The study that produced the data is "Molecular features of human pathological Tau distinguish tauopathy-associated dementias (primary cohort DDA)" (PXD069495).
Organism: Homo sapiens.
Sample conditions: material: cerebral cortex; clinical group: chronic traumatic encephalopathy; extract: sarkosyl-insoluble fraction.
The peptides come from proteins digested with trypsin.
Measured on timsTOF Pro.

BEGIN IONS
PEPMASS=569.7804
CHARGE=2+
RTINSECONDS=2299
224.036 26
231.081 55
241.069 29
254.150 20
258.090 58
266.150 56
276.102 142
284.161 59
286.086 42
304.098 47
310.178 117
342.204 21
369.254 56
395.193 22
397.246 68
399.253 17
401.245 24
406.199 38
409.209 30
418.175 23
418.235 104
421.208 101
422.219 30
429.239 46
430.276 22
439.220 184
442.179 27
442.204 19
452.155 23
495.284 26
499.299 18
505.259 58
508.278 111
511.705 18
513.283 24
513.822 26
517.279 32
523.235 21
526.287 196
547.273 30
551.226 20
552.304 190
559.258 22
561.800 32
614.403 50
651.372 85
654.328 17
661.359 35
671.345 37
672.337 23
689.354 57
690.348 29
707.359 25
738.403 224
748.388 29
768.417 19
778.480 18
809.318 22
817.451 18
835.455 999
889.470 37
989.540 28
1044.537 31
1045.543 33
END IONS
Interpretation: EC[Propionamide]PSVLEYK
Estimated confidence: secure
Elemental formula: C50H79N11O17S | Theoretical neutral mass: 1137.5376 Da | Precursor mass error: +7.6 ppm | Bonds covered: 7 of 8 | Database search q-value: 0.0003 | Source protein: Phosphoserine aminotransferase (PSAT1, Q9Y617) | Observed mass: 1137.546 Da | Order not shown by the fragments: Y8-K9
Labelled peaks: 310.178 = y2 | 439.220 = y3 | 552.304 = y4 | 651.372 = y5 | 738.403 = y6 | 835.455 = y7 | 418.235 = y7 2+ | 505.259 = y8 2+ | 304.098 = b2 | 421.208 = y3-H2O | 817.451 = y7-H2O | 286.086 = b2-H2O | 276.102 = a2 | 266.150 = internal-PSV-H2O | 284.161 = internal-PSV | 342.204 = internal-VLE | 397.246 = internal-PSVL | 406.199 = internal-LEY | 429.239 = internal-SVLE | 526.287 = internal-PSVLE | 689.354 = internal-PSVLEY